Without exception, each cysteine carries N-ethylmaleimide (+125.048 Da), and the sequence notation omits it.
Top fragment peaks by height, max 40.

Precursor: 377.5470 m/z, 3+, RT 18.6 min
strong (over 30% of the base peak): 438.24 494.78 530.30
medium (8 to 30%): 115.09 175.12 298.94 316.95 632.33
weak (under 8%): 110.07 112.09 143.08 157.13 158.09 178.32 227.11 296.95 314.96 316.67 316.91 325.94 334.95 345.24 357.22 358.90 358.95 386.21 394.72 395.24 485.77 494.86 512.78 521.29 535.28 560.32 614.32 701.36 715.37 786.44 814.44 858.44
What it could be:
  AALSRPSSSVR (99%)
PTMs: none
Monoisotopic mass: 1129.6204 Da
Precursor error: -1.1 ppm
Matched intensity: 78%
Bond coverage: 7 of 10
Assigned peaks:
112.09	immonium R-NH3
115.09	a2+
143.08	b2+
158.09	y1-NH3+
175.12	y1+
316.67	y6++
357.22	internal LSR
386.21	y7-NH3++
394.72	y7++
438.24	y8++
485.77	y9-H2O++
494.78	y9++
521.29	y10-H2O++
530.30	y10++
535.28	y5+
614.32	y6-H2O+
632.33	y6+
858.44	y8-NH3+

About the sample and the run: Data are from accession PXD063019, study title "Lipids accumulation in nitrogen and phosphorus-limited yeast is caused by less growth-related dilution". Species listed for the study: Yarrowia lipolytica and Rhodotorula toruloides. Digestion was done with trypsin. Spectra were acquired by HCD fragmentation.